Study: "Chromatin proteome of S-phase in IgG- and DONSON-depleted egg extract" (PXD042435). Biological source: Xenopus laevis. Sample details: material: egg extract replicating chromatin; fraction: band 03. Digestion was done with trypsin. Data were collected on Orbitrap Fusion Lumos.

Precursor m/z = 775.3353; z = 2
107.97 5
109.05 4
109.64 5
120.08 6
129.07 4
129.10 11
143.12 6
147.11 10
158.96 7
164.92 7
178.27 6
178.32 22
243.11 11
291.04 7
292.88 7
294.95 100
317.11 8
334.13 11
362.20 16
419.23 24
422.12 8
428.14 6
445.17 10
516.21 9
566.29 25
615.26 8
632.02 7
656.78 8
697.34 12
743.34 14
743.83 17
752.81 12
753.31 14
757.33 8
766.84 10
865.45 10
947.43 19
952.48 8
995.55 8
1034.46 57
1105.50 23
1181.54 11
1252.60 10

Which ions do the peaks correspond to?
y1	147.11
y4	362.20
y5	419.23
y6	566.29
y7	697.34
y9	947.43
y10	1034.46
y11	1105.50
b3	317.11
b4	445.17
y1-H2O	129.10
b4-NH3	428.14
imm F	120.08

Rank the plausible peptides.
DSNQASSYMFGGTGK
Match probability: 0.99
Next best: -

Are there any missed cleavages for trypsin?
No missed cleavages.

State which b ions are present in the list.
b3 and b4.

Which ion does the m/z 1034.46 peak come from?
Ion: y10. m/z: 1034.46. Corresponds to the last 10 residues (SSYMFGGTGK), charge 1+.

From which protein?
Nuclear pore complex protein Nup214 (nup214.L, Q9PVZ2), residues 1258 to 1272 (not unique: other genes encoding it, 1).